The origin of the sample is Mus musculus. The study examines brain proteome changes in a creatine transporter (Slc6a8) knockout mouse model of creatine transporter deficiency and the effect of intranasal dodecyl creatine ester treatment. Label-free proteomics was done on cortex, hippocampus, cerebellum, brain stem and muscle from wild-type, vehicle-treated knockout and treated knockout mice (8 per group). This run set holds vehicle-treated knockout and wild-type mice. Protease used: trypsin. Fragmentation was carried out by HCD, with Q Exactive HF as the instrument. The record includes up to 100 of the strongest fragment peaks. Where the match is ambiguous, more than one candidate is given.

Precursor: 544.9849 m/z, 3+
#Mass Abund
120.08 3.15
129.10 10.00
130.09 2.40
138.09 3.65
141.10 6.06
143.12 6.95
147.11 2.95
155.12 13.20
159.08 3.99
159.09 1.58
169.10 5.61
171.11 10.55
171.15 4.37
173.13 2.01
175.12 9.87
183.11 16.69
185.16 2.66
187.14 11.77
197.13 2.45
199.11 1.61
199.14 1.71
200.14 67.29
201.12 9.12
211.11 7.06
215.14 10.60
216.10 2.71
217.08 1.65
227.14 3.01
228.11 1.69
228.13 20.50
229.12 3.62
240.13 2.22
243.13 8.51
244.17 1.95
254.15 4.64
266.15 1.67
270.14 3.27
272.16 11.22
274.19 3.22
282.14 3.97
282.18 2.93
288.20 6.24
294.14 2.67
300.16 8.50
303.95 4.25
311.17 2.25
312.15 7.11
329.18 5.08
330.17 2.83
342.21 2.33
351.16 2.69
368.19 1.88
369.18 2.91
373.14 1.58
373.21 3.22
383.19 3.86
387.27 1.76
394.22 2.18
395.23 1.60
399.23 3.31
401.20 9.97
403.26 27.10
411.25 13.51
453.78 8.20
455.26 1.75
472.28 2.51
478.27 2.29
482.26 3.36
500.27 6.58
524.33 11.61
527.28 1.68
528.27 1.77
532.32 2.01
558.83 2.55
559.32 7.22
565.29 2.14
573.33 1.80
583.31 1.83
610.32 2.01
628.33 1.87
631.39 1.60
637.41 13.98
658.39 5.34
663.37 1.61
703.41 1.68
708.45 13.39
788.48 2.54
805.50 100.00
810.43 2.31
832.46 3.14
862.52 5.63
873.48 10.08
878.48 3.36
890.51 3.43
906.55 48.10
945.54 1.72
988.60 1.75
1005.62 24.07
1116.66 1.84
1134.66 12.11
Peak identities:
m/z 141.10: internal-PA-CO
m/z 143.12: internal-GL-CO
m/z 159.08: internal-TG
m/z 169.10: internal-PA
m/z 171.11: internal-GL
m/z 173.13: internal-VT-CO
m/z 175.12: y1+
m/z 183.11: internal-VT-H2O
m/z 187.14: internal-LT-CO
m/z 197.13: internal-LT-H2O
m/z 199.11: internal-TP
m/z 200.14: a2+
m/z 201.12: internal-VT
m/z 211.11: b2-NH3+
m/z 215.14: internal-LT
m/z 228.13: b2+
m/z 229.12: internal-EV
m/z 243.13: internal-LE
m/z 254.15: internal-LTG-H2O
m/z 270.14: internal-TPA
m/z 272.16: internal-LTG
m/z 274.19: y2+
m/z 282.14: internal-GLE-H2O
m/z 282.18: internal-PAL
m/z 300.16: internal-GLE
m/z 311.17: b3-H2O+
m/z 312.15: b3-NH3+
m/z 329.18: b3+
m/z 330.17: internal-EVT
m/z 368.19: b4-H2O+
m/z 369.18: b4-NH3+
m/z 394.22: y3-NH3+
m/z 399.23: internal-GLEV
m/z 401.20: internal-TGLE
m/z 403.26: y7++
m/z 411.25: y3+
m/z 453.78: y8++
m/z 482.26: b5-NH3+
m/z 524.33: y4+
m/z 532.32: internal-PALLH
m/z 558.83: y10-H2O++
m/z 559.32: y10-NH3++
m/z 610.32: b6-H2O+
m/z 628.33: b6+
m/z 631.39: internal-PALLHV
m/z 637.41: y5+
m/z 703.41: y13++
m/z 708.45: y6+
m/z 788.48: y7-NH3+
m/z 805.50: y7+
m/z 810.43: b8-H2O+
m/z 906.55: y8+
m/z 1005.62: y9+
m/z 1116.66: y10-H2O+
m/z 1134.66: y10+
Suggested sequence: NLTGLEVTPALLHVR
ID confidence: 0.99
Mods: none; Monoisotopic mass: 1631.9359 Da; Error: -1.8 ppm; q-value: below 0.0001; From protein: Nebulin (Neb, A0A571BF58); Species: Mus musculus